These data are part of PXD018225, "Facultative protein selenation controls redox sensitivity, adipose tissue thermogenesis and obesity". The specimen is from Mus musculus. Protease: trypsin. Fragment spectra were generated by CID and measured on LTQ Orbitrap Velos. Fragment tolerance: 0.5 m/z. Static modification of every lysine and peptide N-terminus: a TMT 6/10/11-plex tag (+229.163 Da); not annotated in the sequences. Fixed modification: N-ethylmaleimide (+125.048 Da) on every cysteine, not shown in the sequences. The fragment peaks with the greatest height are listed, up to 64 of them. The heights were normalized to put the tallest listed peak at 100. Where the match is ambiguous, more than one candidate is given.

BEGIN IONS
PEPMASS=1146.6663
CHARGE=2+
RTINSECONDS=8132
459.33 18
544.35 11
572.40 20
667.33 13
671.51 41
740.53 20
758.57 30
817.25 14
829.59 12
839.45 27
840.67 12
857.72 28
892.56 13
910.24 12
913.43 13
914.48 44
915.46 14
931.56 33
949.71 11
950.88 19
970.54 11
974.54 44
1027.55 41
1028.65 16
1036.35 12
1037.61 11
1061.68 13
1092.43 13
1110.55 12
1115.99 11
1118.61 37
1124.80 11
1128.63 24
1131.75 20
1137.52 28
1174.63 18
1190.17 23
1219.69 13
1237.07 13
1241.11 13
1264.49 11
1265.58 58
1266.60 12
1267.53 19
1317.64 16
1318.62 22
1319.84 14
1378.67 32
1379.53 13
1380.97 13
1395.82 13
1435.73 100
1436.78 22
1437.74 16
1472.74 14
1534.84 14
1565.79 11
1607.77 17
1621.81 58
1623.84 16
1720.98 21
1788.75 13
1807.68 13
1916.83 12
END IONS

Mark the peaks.
974.54 y6; 1061.68 y7; 1118.61 y8; 1265.58 y9; 1378.67 y10; 1435.73 y11; 1534.84 y12; 1621.81 y13; 1720.98 y14; 459.33 b2; 572.40 b3; 671.51 b4; 758.57 b5; 914.48 b7; 1027.55 b8; 1174.63 b9; 1318.62 b11; 740.53 b5-H2O; 839.45 b6-H2O; 544.35 a3; 1137.52 parent-H2O²⁺; 915.46 b7 iso1; 1028.65 b8 iso1; 1266.60 y9 iso1; 1379.53 y10 iso1; 1436.78 y11 iso1

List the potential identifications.
TQLVSVGIFGSPWMALK (99%)

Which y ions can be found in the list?
y6, y7, y8, y9, y10, y11, y12, y13 and y14.

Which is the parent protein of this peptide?
Cell surface glycoprotein MUC18 (Mcam, Q8R2Y2), residues 422 to 438.

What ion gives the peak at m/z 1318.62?
m/z 1318.62: b11, the first 11 residues (TQLVSVGIFGS), charge 1+.